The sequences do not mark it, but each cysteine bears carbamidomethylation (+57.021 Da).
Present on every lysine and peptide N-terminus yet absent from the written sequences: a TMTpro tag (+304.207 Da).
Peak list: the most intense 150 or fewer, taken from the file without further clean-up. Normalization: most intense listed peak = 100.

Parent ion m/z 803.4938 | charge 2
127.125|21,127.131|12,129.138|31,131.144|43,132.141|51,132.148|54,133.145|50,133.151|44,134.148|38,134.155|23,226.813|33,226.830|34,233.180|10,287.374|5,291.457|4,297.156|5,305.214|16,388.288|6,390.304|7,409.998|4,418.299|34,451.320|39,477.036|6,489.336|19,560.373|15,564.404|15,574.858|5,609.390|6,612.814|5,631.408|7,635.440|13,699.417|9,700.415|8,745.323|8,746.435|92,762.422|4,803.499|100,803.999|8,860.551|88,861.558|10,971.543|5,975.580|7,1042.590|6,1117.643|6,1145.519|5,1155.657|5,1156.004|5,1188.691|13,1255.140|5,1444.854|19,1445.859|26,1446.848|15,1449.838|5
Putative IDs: {"LAAADPQALK": "secure"}
PTMs: only the fixed ones; Molecular formula: C60[13C]14H126N14[15N]4O20; Monoisotopic mass: 1604.9747 Da; Error: -1.0 ppm; Matched intensity: 79%; Cleavages seen: 8 of 9; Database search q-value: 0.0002; Stretches of unproven order: P6-Q7
Ion assignments:
451.320 y1
564.404 y2
635.440 y3
860.551 y5
975.580 y6
1117.643 y8
1188.691 y9
418.299 b1
489.336 b2
560.373 b3
631.408 b4
746.435 b5
971.543 b7
1042.590 b8
1155.657 b9
390.304 a1
803.499 precursor(2+)
297.156 internal-PQA
305.214 whole tag
127.125 tag reporter
127.131 tag reporter
129.138 tag reporter
131.144 tag reporter
132.141 tag reporter
132.148 tag reporter
133.145 tag reporter
133.151 tag reporter
134.148 tag reporter
134.155 tag reporter
803.999 precursor(2+) M+1
861.558 y5 M+1

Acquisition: enzyme=trypsin. Data were collected on Orbitrap Fusion Lumos.